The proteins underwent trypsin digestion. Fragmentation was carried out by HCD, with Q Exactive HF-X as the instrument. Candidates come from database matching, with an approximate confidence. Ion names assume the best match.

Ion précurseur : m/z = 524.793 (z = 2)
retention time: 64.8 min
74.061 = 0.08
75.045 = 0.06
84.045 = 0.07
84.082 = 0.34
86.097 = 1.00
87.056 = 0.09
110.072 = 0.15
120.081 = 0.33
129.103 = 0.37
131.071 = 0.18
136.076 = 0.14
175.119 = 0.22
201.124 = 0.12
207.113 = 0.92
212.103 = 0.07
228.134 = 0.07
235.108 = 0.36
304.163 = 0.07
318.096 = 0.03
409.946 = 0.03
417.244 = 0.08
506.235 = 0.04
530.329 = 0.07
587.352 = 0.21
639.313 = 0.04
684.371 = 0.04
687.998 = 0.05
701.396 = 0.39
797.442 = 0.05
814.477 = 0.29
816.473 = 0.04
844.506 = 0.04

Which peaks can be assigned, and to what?
y1 at 175.12, y2 at 304.16, y3 at 417.24, y4 at 530.33, y5 at 587.35, y6 at 701.40, y7 at 814.48, b2 at 235.11, y6-NH3 at 684.37, y7-NH3 at 797.44, a2 at 207.11, LN internal at 228.13, immonium E-H2O at 84.05, immonium L/I at 86.10, immonium N at 87.06, immonium F at 120.08

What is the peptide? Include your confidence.
SFLNGLIER (prob. 0.99)

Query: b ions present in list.
b2.